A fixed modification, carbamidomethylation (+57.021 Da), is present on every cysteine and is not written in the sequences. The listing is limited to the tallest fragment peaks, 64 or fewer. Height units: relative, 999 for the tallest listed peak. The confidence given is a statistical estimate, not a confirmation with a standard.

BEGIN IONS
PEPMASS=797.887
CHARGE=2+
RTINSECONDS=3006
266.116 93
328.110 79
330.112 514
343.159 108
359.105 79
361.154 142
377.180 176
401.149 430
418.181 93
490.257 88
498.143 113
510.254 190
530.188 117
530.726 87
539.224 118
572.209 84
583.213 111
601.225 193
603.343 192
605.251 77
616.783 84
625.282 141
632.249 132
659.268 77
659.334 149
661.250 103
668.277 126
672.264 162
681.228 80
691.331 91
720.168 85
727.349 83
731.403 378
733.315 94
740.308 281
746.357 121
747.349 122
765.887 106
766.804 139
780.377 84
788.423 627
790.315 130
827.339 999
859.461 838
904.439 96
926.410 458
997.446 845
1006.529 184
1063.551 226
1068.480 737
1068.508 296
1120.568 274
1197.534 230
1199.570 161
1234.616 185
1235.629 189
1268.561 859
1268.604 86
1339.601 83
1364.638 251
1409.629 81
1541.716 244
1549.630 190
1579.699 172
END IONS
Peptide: NVM[Oxidation]NGGFAGGALISDR
Chance of being right: 99%
Alternative assignments: none found
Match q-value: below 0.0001
Residues the ladder does not order: N1-V2, G10-A11, S14-R16
Fragment assignments: b3 at 361.154 | y3 at 377.180 | y4 at 490.257 | b6-NH3 at 572.209 | y5 at 603.343 | y14++ at 691.331 | y7 at 731.403 | parent-CH4SO++ at 765.887 | y8 at 788.423 | b8-NH3 at 790.315 | y9 at 859.461 | y10 at 1006.529 | y11 at 1063.551 | y12 at 1120.568 | y13 at 1234.616 | y13 isotope at 1235.629 | y14-NH3 at 1364.638

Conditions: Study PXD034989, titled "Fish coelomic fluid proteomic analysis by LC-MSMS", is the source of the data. Proteolysis was carried out with trypsin. The data come from timsTOF Pro.